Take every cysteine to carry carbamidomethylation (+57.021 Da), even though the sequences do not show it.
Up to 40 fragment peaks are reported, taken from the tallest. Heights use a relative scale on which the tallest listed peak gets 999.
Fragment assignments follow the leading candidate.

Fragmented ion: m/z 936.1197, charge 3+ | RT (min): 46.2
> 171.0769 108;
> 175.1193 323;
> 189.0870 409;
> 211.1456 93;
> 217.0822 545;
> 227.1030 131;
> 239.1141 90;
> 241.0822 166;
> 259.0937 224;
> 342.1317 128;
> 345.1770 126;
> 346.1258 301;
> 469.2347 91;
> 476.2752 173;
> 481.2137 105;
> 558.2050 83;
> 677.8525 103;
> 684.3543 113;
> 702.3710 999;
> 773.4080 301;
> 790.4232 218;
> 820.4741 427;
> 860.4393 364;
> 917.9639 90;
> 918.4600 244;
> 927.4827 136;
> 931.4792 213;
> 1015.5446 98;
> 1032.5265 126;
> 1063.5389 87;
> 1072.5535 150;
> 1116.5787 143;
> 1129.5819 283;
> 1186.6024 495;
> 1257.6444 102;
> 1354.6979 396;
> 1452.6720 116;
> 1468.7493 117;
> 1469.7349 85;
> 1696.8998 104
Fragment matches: {"y4": 476.2752, "y6": 702.3710, "y7": 773.4080, "y8": 860.4393, "y9": 931.4792, "y10": 1032.5265, "y11": 1129.5819, "y12": 1186.6024, "y13": 1257.6444, "y14": 1354.6979, "y14++": 677.8525, "y15": 1468.7493, "y18++": 917.9639, "y21++": 1072.5535, "b2": 217.0822, "b3": 346.1258, "b13": 1452.6720, "y3-H2O": 345.1770, "y6-H2O": 684.3543, "y21-H2O++": 1063.5389, "b5-H2O": 558.2050, "a2": 189.0870, "internal-PL": 211.1456, "internal-PE": 227.1030, "internal-TH": 239.1141, "internal-EE-H2O": 241.0822, "internal-EE": 259.0937, "internal-PELE": 469.2347}
Possible identities:
1) SEEETSPLVTHQNPAGPTASAPELESK [near certain]
Mods: none
Calculated mass: 2805.3305 Da
Bond coverage: 15 of 26
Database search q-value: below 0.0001
Measured neutral mass: 2805.337 Da
Order not fixed by the main ion series: S1-E2, E4-S6, P7-V9, T10-Q12, P22-E23, L24-K27

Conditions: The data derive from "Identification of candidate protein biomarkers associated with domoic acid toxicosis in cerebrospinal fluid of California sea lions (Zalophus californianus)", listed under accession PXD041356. Material from Zalophus californianus was analysed. Experimental condition: material: cerebrospinal fluid; setting: stranded animals in rehabilitation, collected post-mortem. Cleavage enzyme: trypsin. These spectra were measured on Orbitrap Fusion Lumos.